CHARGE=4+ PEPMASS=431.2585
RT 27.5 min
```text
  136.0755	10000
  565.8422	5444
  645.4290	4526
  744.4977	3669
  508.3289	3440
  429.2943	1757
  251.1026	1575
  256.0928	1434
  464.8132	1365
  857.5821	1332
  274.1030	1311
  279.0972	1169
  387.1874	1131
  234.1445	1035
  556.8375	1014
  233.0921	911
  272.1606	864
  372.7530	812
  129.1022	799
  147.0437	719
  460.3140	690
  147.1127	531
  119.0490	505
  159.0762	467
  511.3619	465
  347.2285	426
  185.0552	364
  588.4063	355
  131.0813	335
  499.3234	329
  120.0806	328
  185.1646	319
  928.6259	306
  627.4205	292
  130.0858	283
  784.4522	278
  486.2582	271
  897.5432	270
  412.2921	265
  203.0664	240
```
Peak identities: 147.1127 (y1), 129.1022 (y1-18), 130.0858 (y1-17), 120.0806 (Imm-F)
Possible identities:
#1 KVSDRLAGGVGFLFKK, 60%
#2 something else, 40%
Apparently also in the isolation window: YDSALVGKLISK/3 at m/z 431.92, with 234.1445 (y2), 279.0972 (b2), 347.2285 (y3), 460.3140 (y4), 588.4063 (y5), 645.4290 (y6), 744.4977 (y7), 857.5821 (y8)

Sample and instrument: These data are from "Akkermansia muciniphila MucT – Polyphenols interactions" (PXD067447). The sample derives from Akkermansia muciniphila ATCC BAA-835. The sample: strain: MucT (ATCC BAA-835); material: cells; medium: basal medium; treatment: vehicle control; time: 12 h. Cleaved with trypsin. Fragmentation was carried out by HCD, with Orbitrap Exploris 480 as the instrument.